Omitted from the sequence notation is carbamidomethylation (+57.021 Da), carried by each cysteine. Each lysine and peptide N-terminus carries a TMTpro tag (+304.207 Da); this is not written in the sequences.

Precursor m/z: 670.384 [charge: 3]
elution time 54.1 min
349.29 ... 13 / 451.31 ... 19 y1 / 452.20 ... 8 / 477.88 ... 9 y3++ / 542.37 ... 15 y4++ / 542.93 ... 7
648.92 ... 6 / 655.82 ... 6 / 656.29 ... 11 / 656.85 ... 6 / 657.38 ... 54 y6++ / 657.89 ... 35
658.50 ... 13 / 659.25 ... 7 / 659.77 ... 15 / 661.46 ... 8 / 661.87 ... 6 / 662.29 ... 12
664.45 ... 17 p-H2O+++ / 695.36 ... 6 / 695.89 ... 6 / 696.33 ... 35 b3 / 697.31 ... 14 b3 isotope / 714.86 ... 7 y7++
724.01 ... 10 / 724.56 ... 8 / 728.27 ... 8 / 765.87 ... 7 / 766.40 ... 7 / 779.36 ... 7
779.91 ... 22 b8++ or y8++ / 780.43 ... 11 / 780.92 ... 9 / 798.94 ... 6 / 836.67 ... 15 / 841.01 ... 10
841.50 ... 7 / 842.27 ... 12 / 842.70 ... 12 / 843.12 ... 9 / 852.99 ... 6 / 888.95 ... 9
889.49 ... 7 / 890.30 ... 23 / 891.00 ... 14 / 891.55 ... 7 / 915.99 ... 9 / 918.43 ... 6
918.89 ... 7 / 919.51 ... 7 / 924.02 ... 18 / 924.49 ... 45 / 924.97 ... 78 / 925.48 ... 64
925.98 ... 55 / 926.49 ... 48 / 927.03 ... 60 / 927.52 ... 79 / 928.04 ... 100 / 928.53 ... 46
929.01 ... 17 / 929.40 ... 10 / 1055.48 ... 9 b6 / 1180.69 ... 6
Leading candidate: FEDTEEAKK (99%)
Elemental formula: C71[13C]21H148N14[15N]6O28 | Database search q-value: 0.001 | Precursor neutral mass: 2008.130 Da | Specificity: one end was not made by the enzyme | Order taken from the database: F1-E2, T4-E5, A7-K8

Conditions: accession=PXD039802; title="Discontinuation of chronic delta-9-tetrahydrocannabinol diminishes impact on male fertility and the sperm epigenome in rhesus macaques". Taxon: Macaca mulatta. Experimental condition: run type: fraction series; material: seminal fluid; mixed conditions: pre-THC, moderate THC, heavy THC and post-discontinuation samples plus pooled reference. The sample was digested using trypsin. The experiment used Orbitrap Fusion as its mass spectrometer. Fragment m/z values are accurate only to about 0.5.